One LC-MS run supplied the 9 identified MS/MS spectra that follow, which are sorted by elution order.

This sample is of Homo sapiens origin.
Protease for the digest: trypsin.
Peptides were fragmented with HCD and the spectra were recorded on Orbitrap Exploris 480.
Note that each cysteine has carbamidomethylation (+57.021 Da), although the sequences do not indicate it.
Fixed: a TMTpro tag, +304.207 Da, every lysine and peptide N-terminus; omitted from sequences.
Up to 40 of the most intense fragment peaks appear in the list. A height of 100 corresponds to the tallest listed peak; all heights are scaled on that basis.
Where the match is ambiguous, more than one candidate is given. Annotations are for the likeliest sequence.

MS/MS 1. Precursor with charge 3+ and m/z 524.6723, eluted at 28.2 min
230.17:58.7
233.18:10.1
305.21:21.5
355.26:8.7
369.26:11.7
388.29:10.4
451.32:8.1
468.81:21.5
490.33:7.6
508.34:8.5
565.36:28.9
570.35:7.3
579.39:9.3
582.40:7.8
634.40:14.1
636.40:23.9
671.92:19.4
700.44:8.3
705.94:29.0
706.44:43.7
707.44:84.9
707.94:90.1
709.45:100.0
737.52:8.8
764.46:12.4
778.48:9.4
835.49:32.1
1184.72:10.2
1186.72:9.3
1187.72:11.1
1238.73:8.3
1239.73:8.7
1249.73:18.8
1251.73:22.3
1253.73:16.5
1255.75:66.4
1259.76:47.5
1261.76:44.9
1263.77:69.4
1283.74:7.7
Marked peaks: {"451.32": "y1 +K", "508.34": "y2 +G", "565.36": "y3 +G", "636.40": "y4 +A", "764.46": "y5 +Q", "835.49": "y6 +A", "737.52": "b1 +K", "369.26": "b1²⁺", "468.81": "b3²⁺ +AQ", "490.33": "y2-H2O", "305.21": "intact tag"}
Interpretation: KAQAGGK
Match confidence: 99%

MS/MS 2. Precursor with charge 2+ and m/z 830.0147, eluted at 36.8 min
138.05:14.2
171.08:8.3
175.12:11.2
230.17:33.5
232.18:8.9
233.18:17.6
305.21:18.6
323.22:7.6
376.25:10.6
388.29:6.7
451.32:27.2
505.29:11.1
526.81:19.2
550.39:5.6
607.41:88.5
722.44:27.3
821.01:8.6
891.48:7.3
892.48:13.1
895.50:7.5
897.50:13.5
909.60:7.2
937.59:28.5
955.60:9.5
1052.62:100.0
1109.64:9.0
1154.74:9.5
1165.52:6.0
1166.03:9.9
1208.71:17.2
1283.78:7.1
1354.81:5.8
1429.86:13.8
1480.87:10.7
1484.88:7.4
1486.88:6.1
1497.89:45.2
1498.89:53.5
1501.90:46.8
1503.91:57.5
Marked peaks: {"451.32": "y1 +K", "550.39": "y2 +V", "607.41": "y3 +G", "722.44": "y4 +N[+0.9840]", "1154.74": "y5 +K", "1283.78": "y6 +E", "376.25": "b1 +A", "505.29": "b2 +E", "937.59": "b3 +K", "1052.62": "b4 +N[+0.9840]", "526.81": "b4²⁺", "1109.64": "b5 +G", "1208.71": "b6 +V", "909.60": "a3", "821.01": "precursor-H2O²⁺", "305.21": "intact tag"}
Interpretation: AEKN[+0.9840]GVK
Match confidence: 99%

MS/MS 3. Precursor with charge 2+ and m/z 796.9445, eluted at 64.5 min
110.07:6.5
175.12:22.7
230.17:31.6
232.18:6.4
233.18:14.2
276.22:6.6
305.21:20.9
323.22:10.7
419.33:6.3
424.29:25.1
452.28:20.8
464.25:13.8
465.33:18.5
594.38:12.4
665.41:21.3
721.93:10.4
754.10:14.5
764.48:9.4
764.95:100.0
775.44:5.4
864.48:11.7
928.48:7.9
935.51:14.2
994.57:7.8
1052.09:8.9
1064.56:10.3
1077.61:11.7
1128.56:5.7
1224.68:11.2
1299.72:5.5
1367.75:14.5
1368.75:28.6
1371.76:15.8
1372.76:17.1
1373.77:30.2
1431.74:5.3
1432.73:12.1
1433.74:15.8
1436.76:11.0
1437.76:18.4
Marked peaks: {"594.38": "y2 +E[+14.0157]K", "665.41": "y3 +A", "764.48": "y4 +V", "994.57": "y6 +ET", "452.28": "b1 +F", "928.48": "b5", "1077.61": "y7-CH4SO", "864.48": "b5-CH4SO", "935.51": "b6-CH4SO", "424.29": "a1", "764.95": "precursor-CH4SO²⁺", "305.21": "intact tag"}
Interpretation: FM[+15.9949]ETVAE[+14.0157]K
Match confidence: 90%

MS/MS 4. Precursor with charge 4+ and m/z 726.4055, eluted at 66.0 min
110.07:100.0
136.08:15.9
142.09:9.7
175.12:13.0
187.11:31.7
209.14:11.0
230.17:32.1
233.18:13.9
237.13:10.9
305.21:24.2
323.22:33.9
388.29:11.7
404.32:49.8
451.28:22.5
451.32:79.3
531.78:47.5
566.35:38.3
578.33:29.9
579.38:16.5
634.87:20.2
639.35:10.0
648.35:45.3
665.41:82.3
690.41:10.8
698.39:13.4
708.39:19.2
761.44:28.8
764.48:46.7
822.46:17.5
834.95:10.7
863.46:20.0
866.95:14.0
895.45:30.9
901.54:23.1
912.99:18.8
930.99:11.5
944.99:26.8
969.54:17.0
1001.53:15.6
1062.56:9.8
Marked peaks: {"451.32": "y1 +K", "566.35": "y2 +D", "665.41": "y3 +V", "764.48": "y4 +V", "901.54": "y5 +H", "451.28": "y5²⁺", "578.33": "b5²⁺", "634.87": "b6²⁺ +I", "708.39": "b7²⁺ +M[+15.9949]", "866.95": "b10²⁺ +TTN[+0.9840]", "895.45": "b11²⁺ +G", "944.99": "b12²⁺ +V", "1001.53": "b13²⁺ +I", "209.14": "int. HV-CO", "237.13": "int. HV", "110.07": "immonium H", "305.21": "intact tag"}
Interpretation: SKESDIM[+15.9949]TTN[+0.9840]GVIHVVDK
Match confidence: 95%

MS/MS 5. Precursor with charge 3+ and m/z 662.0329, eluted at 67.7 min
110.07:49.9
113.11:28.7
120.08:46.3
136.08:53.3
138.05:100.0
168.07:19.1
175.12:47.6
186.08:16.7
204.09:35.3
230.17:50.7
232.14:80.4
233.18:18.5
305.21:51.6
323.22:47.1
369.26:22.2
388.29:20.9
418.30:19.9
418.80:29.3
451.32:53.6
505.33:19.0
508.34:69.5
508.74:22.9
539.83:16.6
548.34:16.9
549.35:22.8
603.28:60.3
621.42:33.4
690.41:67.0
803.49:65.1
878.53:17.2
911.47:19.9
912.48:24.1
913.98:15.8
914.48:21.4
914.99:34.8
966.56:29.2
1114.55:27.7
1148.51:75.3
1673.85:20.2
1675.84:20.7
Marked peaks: {"175.12": "y1 +R", "232.14": "y2 +G", "603.28": "y5 +QQN[+0.9840]", "1148.51": "y9", "369.26": "b1²⁺ +K", "418.80": "b2²⁺ +V", "120.08": "immonium F", "305.21": "intact tag"}
Interpretation: KVPWFDQQN[+0.9840]GR
Match confidence: 95%

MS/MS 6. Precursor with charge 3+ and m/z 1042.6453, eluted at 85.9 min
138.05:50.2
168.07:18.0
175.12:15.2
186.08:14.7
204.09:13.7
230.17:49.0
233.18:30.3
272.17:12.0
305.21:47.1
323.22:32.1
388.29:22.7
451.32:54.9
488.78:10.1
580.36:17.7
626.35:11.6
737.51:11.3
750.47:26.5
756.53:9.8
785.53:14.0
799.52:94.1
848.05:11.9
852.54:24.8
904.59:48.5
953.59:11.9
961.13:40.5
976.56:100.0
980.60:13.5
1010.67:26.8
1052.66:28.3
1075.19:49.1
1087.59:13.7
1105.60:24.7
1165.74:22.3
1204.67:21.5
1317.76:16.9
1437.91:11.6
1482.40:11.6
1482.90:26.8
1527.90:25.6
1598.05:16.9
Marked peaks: {"451.32": "y1 +K", "580.36": "y2 +E", "750.47": "y4 +GL", "976.56": "y6 +PE", "488.78": "y6²⁺", "1105.60": "y7 +E", "1204.67": "y8 +V", "1317.76": "y9 +L", "1527.90": "y11 +PL", "980.60": "y12²⁺ +K", "737.51": "b1 +K", "852.54": "b2 +D", "953.59": "b3 +T", "1052.66": "b4 +V", "1165.74": "b5 +I", "1598.05": "b6 +K", "799.52": "b6²⁺", "848.05": "b7²⁺ +P", "904.59": "b8²⁺ +L", "961.13": "b9²⁺ +L", "1010.67": "b10²⁺ +V", "1075.19": "b11²⁺ +E", "1087.59": "y7-H2O", "756.53": "int. IKPL", "305.21": "intact tag"}
Interpretation: KDTVIKPLLVEPEGLEK isolated at M+1
Match confidence: 99%

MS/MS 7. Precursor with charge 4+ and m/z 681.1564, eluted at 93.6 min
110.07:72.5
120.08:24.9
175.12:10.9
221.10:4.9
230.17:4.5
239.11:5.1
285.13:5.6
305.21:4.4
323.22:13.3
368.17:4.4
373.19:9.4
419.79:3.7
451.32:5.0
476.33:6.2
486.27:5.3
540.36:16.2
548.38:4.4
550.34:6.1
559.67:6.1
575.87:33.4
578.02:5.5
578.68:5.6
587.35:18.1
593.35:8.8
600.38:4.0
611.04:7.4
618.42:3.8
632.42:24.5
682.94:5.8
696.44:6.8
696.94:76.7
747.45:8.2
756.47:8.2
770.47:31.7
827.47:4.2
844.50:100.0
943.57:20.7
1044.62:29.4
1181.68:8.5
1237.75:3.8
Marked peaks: {"175.12": "y1 +R", "600.38": "y5", "747.45": "y6 +F", "844.50": "y7 +P", "943.57": "y8 +V", "1044.62": "y9 +T", "1181.68": "y10 +H", "419.79": "b2²⁺ +KT", "476.33": "b3²⁺ +L", "540.36": "b4²⁺ +Q", "575.87": "b5²⁺ +A", "632.42": "b6²⁺ +L", "696.94": "b7²⁺ +E", "770.47": "b8²⁺ +F", "559.67": "b9³⁺ +H", "593.35": "b10³⁺ +T", "827.47": "y7-NH3", "221.10": "int. HT-H2O", "239.11": "int. HT", "285.13": "int. FH", "373.19": "int. PFQ", "486.27": "int. PFQL", "110.07": "immonium H", "120.08": "immonium F", "305.21": "intact tag"}
Interpretation: KTLQALEFHTVPFQLLAR isolated at M+1
Match confidence: 99%

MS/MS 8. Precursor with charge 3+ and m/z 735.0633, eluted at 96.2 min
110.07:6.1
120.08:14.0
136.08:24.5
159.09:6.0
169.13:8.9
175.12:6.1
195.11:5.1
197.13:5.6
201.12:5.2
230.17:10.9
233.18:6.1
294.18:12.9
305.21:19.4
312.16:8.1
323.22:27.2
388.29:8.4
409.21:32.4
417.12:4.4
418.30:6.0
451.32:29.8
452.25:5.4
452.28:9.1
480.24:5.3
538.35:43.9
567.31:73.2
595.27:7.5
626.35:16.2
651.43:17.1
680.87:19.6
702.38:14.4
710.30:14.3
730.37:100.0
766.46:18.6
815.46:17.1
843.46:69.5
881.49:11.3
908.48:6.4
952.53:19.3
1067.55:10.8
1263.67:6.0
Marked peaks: {"451.32": "y1 +K", "538.35": "y2 +S", "651.43": "y3 +L", "766.46": "y4 +D", "881.49": "y5 +D", "952.53": "y6 +A", "1067.55": "y7 +N[+0.9840]", "1263.67": "y9 +PV", "680.87": "y10²⁺ +P", "452.28": "b1 +F", "567.31": "b2 +D", "730.37": "b3 +Y", "843.46": "b4 +I", "702.38": "a3", "815.46": "a4", "169.13": "int. PV-CO", "195.11": "int. PP", "197.13": "int. PV", "201.12": "int. LS", "294.18": "int. PPV", "312.16": "int. PVN[+0.9840]", "409.21": "int. PPVN[+0.9840]", "417.12": "int. N[+0.9840]ADD", "480.24": "int. PPVN[+0.9840]A", "595.27": "int. PPVN[+0.9840]AD", "120.08": "immonium F", "136.08": "immonium Y", "305.21": "intact tag"}
Interpretation: FDYIPPVN[+0.9840]ADDLSK
Match confidence: 99%

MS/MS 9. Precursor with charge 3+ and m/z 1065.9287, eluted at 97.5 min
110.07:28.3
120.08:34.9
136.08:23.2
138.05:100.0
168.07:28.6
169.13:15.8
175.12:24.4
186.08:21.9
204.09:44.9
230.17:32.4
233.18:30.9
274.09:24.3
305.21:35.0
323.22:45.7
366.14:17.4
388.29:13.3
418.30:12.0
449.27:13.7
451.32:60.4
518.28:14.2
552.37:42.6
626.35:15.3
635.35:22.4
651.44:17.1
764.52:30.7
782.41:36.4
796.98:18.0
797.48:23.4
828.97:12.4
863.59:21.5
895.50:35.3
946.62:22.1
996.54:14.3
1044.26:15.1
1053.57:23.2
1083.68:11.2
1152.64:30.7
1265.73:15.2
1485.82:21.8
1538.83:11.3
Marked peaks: {"451.32": "y1 +K", "552.37": "y2 +T", "651.44": "y3 +V", "764.52": "y4 +L", "863.59": "y5 +V", "828.97": "y13²⁺", "449.27": "b2 +GS", "635.35": "b3 +W", "782.41": "b4 +F", "895.50": "b5 +L", "996.54": "b6 +T", "1053.57": "b7 +G", "1152.64": "b8 +V", "1265.73": "b9 +L", "946.62": "y6-CH4SO", "1083.68": "y7-CH4SO", "796.98": "y13-CH4SO²⁺", "110.07": "immonium H", "120.08": "immonium F", "305.21": "intact tag", "797.48": "y13-CH4SO²⁺+i"}
Interpretation: GSWFLTGVLGSQPVGGQAHM[+15.9949]VLVTK isolated at M+2
Match confidence: 85%
Alternatives: GSWFLTGVLGSQP[+15.9949]VGGQAHMVLVTK isolated at M+2 10%